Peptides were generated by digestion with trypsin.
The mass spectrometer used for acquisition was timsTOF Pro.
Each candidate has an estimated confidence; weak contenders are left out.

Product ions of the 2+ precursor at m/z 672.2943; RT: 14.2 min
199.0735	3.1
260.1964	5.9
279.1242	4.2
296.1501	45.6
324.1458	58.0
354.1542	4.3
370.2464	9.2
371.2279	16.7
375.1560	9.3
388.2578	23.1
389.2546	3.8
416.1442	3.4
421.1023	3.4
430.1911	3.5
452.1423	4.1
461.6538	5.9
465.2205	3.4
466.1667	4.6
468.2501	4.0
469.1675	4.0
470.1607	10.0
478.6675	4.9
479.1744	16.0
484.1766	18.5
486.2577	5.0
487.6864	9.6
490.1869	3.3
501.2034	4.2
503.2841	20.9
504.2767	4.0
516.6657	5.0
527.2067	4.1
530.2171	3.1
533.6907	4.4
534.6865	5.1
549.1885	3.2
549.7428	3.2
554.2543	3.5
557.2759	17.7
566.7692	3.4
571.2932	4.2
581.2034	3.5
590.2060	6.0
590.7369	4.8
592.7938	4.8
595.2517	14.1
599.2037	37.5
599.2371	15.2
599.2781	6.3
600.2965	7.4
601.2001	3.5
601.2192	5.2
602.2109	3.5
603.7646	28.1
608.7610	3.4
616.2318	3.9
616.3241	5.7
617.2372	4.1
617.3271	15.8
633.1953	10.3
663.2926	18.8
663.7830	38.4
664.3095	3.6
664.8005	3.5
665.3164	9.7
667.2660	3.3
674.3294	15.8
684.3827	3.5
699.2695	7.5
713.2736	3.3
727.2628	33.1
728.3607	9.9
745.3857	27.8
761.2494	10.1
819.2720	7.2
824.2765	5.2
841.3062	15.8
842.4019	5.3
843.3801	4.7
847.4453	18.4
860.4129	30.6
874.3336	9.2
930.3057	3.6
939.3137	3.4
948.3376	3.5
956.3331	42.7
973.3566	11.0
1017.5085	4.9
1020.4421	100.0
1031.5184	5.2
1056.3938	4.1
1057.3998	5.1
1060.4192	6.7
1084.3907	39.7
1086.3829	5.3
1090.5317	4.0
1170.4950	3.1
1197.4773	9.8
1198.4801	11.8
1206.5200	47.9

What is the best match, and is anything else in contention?
HWC[Carbamidomethyl]DQNDQLK, probability 99%

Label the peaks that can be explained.
260.1964 = y2, 296.1501 = a2, 324.1458 = b2, 370.2464 = y3-18, 371.2279 = y3-17, 388.2578 = y3, 466.1667 = b3-18, 470.1607 = b7-17(2+), 478.6675 = b7(2+), 484.1766 = b3, 486.2577 = y4-17, 503.2841 = y4, 533.6907 = b8-18(2+), 590.2060 = int WC[Carbamidomethyl]DQ, 595.2517 = y9-17(2+), 599.2037 = b4, 599.2371 = b9(2+), 600.2965 = y5-17, 603.7646 = y9(2+), 617.3271 = y5, 663.2926 = p-18(2+), 663.7830 = p-17(2+), 699.2695 = a5, 727.2628 = b5, 728.3607 = y6-17, 745.3857 = y6, 824.2765 = b6-17, 841.3062 = b6, 842.4019 = y7-18, 843.3801 = y7-17, 860.4129 = y7, 939.3137 = b7-17, 956.3331 = b7, 1020.4421 = y8, 1056.3938 = a8, 1057.3998 = a8 13C, 1084.3907 = b8, 1197.4773 = b9, 1198.4801 = b9 13C, 1206.5200 = y9